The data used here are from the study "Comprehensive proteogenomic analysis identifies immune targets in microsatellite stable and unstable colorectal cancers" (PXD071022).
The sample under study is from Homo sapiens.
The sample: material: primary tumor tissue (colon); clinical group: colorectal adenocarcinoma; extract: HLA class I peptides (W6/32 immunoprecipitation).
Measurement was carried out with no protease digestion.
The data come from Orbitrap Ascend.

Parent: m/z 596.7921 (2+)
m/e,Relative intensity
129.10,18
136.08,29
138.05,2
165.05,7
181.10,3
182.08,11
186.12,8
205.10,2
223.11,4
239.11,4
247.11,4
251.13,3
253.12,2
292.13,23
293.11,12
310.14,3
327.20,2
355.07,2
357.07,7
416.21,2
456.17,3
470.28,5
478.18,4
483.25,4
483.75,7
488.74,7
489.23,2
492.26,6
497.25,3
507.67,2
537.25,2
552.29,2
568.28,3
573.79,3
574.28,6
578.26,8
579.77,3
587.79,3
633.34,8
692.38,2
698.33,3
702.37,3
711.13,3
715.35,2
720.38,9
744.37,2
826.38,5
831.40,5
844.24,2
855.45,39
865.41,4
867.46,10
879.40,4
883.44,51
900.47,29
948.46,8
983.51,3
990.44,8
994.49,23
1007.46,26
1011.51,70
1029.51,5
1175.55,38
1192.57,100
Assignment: GKQRYSYQY (prob. 99%)
Chemical formula: C54H77N15O16
Precursor error: +2.0 ppm
Share of listed intensity explained: 62%
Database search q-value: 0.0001
From protein: Endoplasmic reticulum-Golgi intermediate compartment protein 1 (ERGIC1, Q969X5)
Order taken from the database: none
What each peak is:
Y immonium: 136.08
y_1: 182.08
b_2: 186.12
y_2-H2O: 292.13
y_2-NH3: 293.11
y_2: 310.14
y_3-NH3: 456.17
b_4: 470.28
b_8-H2O^2+: 497.25
y_8^2+: 568.28
parent-H2O^2+: 587.79
b_5: 633.34
a_6: 692.38
b_6-H2O: 702.37
b_6: 720.38
a_7: 855.45
y_6: 879.40
b_7: 883.44
a_8: 983.51
y_7-NH3: 990.44
y_7: 1007.46
b_8: 1011.51
parent: 1192.57